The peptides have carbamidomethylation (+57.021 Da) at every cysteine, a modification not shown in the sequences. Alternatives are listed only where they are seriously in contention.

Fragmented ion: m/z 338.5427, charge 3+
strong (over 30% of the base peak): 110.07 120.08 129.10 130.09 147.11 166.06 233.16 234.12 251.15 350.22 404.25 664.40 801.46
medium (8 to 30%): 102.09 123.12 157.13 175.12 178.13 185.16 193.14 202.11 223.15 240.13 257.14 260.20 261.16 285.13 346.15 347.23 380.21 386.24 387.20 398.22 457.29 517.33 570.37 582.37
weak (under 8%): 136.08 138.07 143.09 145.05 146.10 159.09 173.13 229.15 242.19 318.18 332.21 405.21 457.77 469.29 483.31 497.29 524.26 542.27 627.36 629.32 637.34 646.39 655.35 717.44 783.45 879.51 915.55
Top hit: VLHFIGSIK [0.99]
Modified residues: none
Monoisotopic mass: 1012.6070 Da
Precursor error: -0.7 ppm
Cleavages seen: 8 of 8
From protein: glycogenin glucosyltransferase (DASC09_016730, A0AAV5QJN1)
Position in protein: 234-242
Neutral mass: 1012.606 Da
Order taken from the database: none
Ion assignments: {"147.11": "y1+", "260.20": "y2+", "347.23": "y3+", "404.25": "y4+", "517.33": "y5+", "664.40": "y6+", "801.46": "y7+", "457.77": "y8++", "350.22": "b3+", "497.29": "b4+", "129.10": "y1-H2O+", "130.09": "y1-NH3+", "242.19": "y2-H2O+", "386.24": "y4-H2O+", "646.39": "y6-H2O+", "783.45": "y7-H2O+", "332.21": "b3-H2O+", "185.16": "a2+", "469.29": "a4+", "223.15": "int(LH-CO)", "233.16": "int(FI-CO)", "251.15": "int(LH)", "257.14": "int(HF-CO)", "261.16": "int(FI)", "285.13": "int(HF)", "318.18": "int(FIG)", "398.22": "int(LHF)", "110.07": "immonium H", "120.08": "immonium F"}

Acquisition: The sample under study is from Saccharomycopsis capsularis. The study asks whether the conserved tRNA-Leu(CAG) gene in Saccharomycopsis yeasts, which translate CUG as serine, contributes to leucine translation at CUG codons. This dataset covers proteomics of an S. capsularis strain with the single tRNA-Leu(CAG) gene deleted, grown vegetatively, to check the amino acid identity at CUG sites. Recorded for this sample: strain: NRRL Y-17639; genotype: tRNA-Leu(CAG) deletion; material: cells; medium: YPD agar; time: 3 days vegetative growth. Protein digestion was performed with trypsin. Measured on Q Exactive. Fragment m/z values are singly charged equivalents where a charge could be assigned, and as recorded otherwise.